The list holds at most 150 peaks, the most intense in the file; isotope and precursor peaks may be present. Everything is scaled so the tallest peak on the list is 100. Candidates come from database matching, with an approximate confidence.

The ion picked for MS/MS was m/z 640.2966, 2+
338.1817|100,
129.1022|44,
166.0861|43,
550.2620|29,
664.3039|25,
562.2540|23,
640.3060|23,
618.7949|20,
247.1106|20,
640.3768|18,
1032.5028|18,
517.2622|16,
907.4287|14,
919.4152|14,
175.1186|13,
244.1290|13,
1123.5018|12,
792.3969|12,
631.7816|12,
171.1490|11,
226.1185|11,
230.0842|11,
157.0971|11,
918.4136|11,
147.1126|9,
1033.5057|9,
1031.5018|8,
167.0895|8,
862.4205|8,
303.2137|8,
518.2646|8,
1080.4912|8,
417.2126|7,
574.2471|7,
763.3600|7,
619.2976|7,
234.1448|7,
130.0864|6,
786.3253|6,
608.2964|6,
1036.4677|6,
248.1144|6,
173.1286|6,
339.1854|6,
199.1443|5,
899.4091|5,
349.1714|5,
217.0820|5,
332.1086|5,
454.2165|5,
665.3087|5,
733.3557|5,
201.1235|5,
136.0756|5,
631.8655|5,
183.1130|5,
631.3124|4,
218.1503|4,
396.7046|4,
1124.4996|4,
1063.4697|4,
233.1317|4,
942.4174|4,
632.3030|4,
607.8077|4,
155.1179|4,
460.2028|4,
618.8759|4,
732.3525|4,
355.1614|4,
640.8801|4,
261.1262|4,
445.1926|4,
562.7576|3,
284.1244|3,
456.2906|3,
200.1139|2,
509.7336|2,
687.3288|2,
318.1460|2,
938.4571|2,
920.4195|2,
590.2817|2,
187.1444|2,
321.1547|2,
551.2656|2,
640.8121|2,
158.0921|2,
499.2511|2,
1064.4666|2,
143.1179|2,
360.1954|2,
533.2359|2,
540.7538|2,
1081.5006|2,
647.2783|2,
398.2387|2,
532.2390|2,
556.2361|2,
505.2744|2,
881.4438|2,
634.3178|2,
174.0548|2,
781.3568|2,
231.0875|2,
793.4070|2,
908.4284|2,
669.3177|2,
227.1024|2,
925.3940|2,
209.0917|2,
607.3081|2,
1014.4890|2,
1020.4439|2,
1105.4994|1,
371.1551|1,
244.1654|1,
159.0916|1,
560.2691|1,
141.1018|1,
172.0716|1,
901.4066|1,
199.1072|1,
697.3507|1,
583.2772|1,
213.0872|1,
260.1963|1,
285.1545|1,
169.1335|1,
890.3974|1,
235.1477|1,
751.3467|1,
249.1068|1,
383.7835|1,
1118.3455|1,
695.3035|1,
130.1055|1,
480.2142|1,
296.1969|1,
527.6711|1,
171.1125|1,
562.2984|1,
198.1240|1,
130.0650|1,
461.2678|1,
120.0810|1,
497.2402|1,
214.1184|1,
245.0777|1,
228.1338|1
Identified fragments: 129.1022 -> a(1), 130.1055 -> a(1) iso1, 136.0756 -> imm. Y, 157.0971 -> b(1), 158.0921 -> y(1)-NH3, 175.1186 -> y(1), 213.0872 -> internal-PD, 217.0820 -> internal-SE, 226.1185 -> b(2)-H2O, 244.1290 -> b(2), 245.0777 -> internal-ED, 321.1547 -> y(2)-NH3, 332.1086 -> internal-SED, 338.1817 -> y(2), 339.1854 -> y(2) iso1, 355.1614 -> b(3)-H2O, 396.7046 -> y(6) 2+, 454.2165 -> y(7) 2+, 460.2028 -> internal-SEDK, 509.7336 -> y(8)-H2O 2+, 533.2359 -> y(4)-NH3, 550.2620 -> y(4), 551.2656 -> y(4) iso1, 562.2540 -> y(9) 2+, 562.7576 -> y(9) 2+ iso1, 631.7816 -> precursor-NH3 2+, 647.2783 -> y(5)-NH3, 664.3039 -> y(5), 665.3087 -> y(5) iso1, 792.3969 -> y(6), 793.4070 -> y(6) iso1, 890.3974 -> y(7)-NH3, 907.4287 -> y(7), 908.4284 -> y(7) iso1, 925.3940 -> b(8)-NH3, 942.4174 -> b(8), 1036.4677 -> y(8), 1123.5018 -> y(9), 1124.4996 -> y(9) iso1
Assignment: (+43.01)-ISEDKNPDYR, 85% or something else, 15%
Modified residues: carbamylation on the N-terminus
Formula: C53H82N16O21
Share of listed intensity explained: 44%
Bonds covered: 8 of 9
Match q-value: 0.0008
Taxon: Homo sapiens
Measured neutral mass: 1278.579 Da
Residues the ladder does not order: P7-D8

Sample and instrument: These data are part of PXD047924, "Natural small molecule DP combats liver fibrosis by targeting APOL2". In terms of species, the sample is from Homo sapiens. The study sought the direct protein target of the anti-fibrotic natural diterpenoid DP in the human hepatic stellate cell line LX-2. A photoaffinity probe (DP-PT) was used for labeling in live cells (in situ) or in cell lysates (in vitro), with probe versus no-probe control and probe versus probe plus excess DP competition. The sample: strain: LX-2; material: hepatic stellate cells (live-cell labeling); comparison: 20 µM DP-PT probe versus 20 µM DP-PT probe plus 100 µM DP. Protein cleavage by trypsin. The mass spectrometer used was Q Exactive, with HCD as the fragmentation method.